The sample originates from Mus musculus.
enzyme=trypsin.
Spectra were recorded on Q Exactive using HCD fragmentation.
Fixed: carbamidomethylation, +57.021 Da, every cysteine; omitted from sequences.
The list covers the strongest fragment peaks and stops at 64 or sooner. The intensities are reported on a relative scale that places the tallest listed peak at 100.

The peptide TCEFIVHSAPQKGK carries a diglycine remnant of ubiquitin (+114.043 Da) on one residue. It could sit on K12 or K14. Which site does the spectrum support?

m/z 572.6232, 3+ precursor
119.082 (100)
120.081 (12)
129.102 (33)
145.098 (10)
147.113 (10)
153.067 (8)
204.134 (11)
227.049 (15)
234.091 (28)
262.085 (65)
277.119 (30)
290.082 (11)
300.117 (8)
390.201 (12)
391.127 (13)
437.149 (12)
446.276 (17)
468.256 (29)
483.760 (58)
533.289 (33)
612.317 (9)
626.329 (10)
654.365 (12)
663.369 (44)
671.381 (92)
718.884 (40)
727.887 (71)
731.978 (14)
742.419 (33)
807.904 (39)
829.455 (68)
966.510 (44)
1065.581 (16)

K12 accounts for y1 at 147.113 and y2 at 204.134, which K14 cannot do. The modification sits at K12, so the peptide is TCEFIVHSAPQK[GG]GK.

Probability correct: 0.99
Peak annotations:
immonium F: 120.081
y1-H2O: 129.102
y1: 147.113
y2: 204.134
a2: 234.091
b2: 262.085
internal-EF: 277.119
internal-CE: 290.082
internal-EFI: 390.201
b3: 391.127
internal-CEF: 437.149
y3: 446.276
internal-PQK[GG]: 468.256
y8^2: 483.760
y9^2: 533.289
y5-NH3: 654.365
y11^2: 663.369
y5: 671.381
y12-H2O^2: 718.884
y12^2: 727.887
y6: 742.419
y13^2: 807.904
y7: 829.455
y8: 966.510
y9: 1065.581